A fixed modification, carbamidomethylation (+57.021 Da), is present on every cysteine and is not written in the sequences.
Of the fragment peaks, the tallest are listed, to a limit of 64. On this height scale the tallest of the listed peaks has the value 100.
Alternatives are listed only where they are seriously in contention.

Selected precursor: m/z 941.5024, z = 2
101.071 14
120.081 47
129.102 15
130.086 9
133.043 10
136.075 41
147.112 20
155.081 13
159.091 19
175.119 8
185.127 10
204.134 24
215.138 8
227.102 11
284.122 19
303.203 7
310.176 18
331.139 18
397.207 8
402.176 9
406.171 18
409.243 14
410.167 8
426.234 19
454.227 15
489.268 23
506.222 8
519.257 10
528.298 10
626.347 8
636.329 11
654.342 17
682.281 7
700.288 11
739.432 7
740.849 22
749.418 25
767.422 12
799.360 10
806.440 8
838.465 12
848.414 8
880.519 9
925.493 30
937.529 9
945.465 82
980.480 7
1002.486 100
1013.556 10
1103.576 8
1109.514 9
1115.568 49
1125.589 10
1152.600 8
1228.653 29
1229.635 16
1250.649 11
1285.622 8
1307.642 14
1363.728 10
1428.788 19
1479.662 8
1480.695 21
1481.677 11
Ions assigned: 147.11 [y1 +K], 204.13 [y2 +G], 303.20 [y3 +V], 489.27 [y5 +GE], 848.41 [y8 +PFD], 945.47 [y9 +P], 1002.49 [y10 +G], 1115.57 [y11 +L], 1228.65 [y12 +L], 1428.79 [y14 +SL], 155.08 [b2 +GP], 284.12 [b3 +E], 454.23 [b5 +GL], 654.34 [b7 +SL], 767.42 [b8 +L], 880.52 [b9 +L], 937.53 [b10 +G], 129.10 [y1-H2O], 130.09 [y1-NH3], 636.33 [b7-H2O], 749.42 [b8-H2O], 426.23 [a5], 626.35 [a7], 739.43 [a8], 227.10 [int. PE], 397.21 [int. PEGL], 120.08 [F immonium]
Top hit: GPEGLSLLLGPPFDGEVGK (0.99)
Modified residues: none
Calculated mass: 1880.9884 Da
Explained intensity: 56%
Backbone bonds with an ion: 12 of 18
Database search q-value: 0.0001
Species: Marchantia polymorpha
Measured neutral mass: 1880.990 Da
Stretches of unproven order: G1-P2, G4-L5, S6-L7, P12-D14, G15-E16

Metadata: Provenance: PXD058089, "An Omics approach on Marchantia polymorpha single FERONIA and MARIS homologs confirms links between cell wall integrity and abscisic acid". The specimen is from Marchantia polymorpha. Conditions of this sample: run type: fraction series; material: thallus with rhizoids; pooled conditions: Tak-1, Tak-2, Mpfer-1, Mpmri-1; extract: strong cation exchange fractionation; fraction: SCX fraction 7. The digest was prepared with trypsin. Instrument: Q Exactive Plus, HCD.